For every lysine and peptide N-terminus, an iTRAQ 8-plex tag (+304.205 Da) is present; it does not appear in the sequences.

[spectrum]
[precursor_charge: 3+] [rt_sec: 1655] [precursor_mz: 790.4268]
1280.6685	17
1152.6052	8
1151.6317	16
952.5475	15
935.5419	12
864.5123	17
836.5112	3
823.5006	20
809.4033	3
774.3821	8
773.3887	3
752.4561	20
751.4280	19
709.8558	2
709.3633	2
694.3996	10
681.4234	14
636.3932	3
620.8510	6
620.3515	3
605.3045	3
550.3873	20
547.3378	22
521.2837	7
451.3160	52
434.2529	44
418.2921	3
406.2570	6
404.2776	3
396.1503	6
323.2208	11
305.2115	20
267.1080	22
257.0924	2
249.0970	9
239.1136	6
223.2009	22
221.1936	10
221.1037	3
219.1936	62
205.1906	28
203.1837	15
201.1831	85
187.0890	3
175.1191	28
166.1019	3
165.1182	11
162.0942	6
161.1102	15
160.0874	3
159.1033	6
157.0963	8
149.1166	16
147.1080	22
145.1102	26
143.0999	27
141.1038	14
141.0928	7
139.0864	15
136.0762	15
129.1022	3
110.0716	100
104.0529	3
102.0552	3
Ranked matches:
  EIFGIATDEHEAAMVK (secure)
PTMs: only the fixed ones; Elemental formula: C91[13C]14H169N25[15N]2O32S; Calculated monoisotopic mass: 2368.2558 Da; Matched intensity: 48%; Bonds covered: 14 of 15; Observed mass: 2368.259 Da; Residues the ladder does not order: T7-D8
Labelled peaks: 451.3160 (y1), 550.3873 (y2), 681.4234 (y3), 752.4561 (y4), 823.5006 (y5), 952.5475 (y6), 434.2529 (b1), 547.3378 (b2), 694.3996 (b3), 751.4280 (b4), 864.5123 (b5), 935.5419 (b6), 1151.6317 (b8), 1280.6685 (b9), 709.3633 (b10(2+)), 809.4033 (b12(2+)), 406.2570 (a1), 836.5112 (a5), 239.1136 (int. EH-28), 249.0970 (int. EH-18), 267.1080 (int. EH), 396.1503 (int. EHE), 102.0552 (imm E), 104.0529 (imm M), 110.0716 (imm H), 305.2115 (intact tag)

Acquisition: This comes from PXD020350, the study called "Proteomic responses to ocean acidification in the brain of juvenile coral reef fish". The sample originates from Acanthochromis polyacanthus. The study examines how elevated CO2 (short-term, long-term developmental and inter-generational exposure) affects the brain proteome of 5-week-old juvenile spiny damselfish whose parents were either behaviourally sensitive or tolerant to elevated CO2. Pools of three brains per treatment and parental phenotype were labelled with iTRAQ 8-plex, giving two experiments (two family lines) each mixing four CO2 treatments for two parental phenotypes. Recorded for this sample: material: whole brain; time: juvenile, 5 weeks old; extract: protein, tryptic peptides, SCX fractionated; mixed channels: control and elevated CO2 (short-term, long-term, inter-generational) for sensitive and tolerant parental phenotypes. Enzyme used for proteolysis: trypsin. For these measurements the instrument was Q Exactive HF.